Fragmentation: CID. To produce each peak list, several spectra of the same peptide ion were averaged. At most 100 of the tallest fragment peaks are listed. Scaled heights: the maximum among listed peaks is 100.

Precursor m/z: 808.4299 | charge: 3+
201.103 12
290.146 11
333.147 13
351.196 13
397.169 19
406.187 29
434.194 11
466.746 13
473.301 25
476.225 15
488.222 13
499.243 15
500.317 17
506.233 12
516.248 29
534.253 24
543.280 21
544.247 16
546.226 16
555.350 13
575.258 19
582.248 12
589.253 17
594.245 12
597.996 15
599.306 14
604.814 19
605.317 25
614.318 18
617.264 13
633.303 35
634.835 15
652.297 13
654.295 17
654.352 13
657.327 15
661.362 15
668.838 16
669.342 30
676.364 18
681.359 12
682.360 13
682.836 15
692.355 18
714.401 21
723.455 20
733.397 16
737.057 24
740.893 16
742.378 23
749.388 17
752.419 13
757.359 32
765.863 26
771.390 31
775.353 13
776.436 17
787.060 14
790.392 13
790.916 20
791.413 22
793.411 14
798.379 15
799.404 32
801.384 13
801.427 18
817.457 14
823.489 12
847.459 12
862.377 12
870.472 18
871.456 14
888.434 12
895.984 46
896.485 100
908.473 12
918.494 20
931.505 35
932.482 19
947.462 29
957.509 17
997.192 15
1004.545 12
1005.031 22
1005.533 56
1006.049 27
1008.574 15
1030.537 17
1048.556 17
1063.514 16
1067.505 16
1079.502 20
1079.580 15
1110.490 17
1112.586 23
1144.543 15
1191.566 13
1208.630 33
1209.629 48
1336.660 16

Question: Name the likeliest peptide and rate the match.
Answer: AQQSFAPLTASLPC(cam)DIHIVNLK (99%)

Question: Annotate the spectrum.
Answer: 473.301 y4 | 723.455 y6 +HI | 1208.630 y10 | 604.814 y10^2 | 661.362 y11^2 +L | 790.916 y14^2 +TAS | 847.459 y15^2 +L | 895.984 y16^2 +P | 931.505 y17^2 +A | 1005.031 y18^2 +F | 1048.556 y19^2 +S | 1112.586 y20^2 +Q | 633.303 b6 | 397.169 b4-H2O | 544.247 b5-H2O | 605.317 y10^2 isotope | 791.413 y14^2 isotope | 1209.629 y10 isotope